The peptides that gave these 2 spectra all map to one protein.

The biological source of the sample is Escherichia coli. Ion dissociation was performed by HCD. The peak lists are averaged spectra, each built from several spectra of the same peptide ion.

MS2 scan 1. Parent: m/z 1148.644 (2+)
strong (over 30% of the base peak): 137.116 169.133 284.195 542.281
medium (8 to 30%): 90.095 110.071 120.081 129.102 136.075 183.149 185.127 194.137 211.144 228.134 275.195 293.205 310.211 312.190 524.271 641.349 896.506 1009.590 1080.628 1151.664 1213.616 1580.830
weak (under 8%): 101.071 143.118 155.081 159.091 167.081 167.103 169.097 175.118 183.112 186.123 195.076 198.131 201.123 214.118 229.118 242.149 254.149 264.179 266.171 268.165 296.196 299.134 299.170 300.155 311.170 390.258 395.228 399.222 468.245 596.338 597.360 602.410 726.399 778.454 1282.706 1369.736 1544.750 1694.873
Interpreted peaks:
- y1, 185.13
- b2, 194.14
- internal-ALG, 242.15
- b3-H2O, 275.20
- y2, 284.20
- b3, 293.21
- internal-VPV, 296.20
- internal-PNS, 299.13
- internal-GIE, 300.16
- internal-PVI, 310.21
- b4, 390.26
- y3, 399.22
- y5, 597.36
- b6, 602.41
- y6, 726.40
- y8, 896.51
- y9, 1009.59
- y10, 1080.63
- y11, 1151.66
- y12, 1282.71
- y13, 1369.74
- y15, 1580.83
- y16, 1694.87
Leading candidate: GK[+8.0142]VPVINPNSMAALGIEVVDVR[+10.0083], 99%

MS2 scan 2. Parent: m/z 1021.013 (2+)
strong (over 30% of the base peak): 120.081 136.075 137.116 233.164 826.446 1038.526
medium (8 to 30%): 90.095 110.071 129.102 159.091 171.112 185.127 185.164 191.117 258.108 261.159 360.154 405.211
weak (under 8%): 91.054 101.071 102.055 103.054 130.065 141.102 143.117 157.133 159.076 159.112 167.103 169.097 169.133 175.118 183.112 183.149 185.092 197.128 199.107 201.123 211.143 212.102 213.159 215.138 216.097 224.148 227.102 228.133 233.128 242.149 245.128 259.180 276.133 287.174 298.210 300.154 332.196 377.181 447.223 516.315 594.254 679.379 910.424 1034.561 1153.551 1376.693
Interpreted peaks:
- imm. F, 120.08
- imm. Y, 136.08
- y1, 185.13
- internal-SK[+8.0142], 224.15
- a2, 233.16
- internal-ADA, 258.11
- b2, 261.16
- y2, 298.21
- b3, 332.20
- internal-PDF, 360.15
- b4, 447.22
- y4, 516.32
- internal-PDFYA, 594.25
- y5, 679.38
- y6, 826.45
- y8, 1038.53
- y9, 1153.55
- y11, 1376.69
Leading candidate: LFADAFSK[+8.0142]DPDFYAFIR[+10.0083], 99%

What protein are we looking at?
Modulator of FtsH protease HflC (hflC, P0ABC3).

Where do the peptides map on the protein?
GKVPVINPNSMAALGIEVVDVR (188-209), LFADAFSKDPDFYAFIR (282-298).

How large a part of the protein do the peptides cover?
Together they cover 39 out of 334 residues (12%).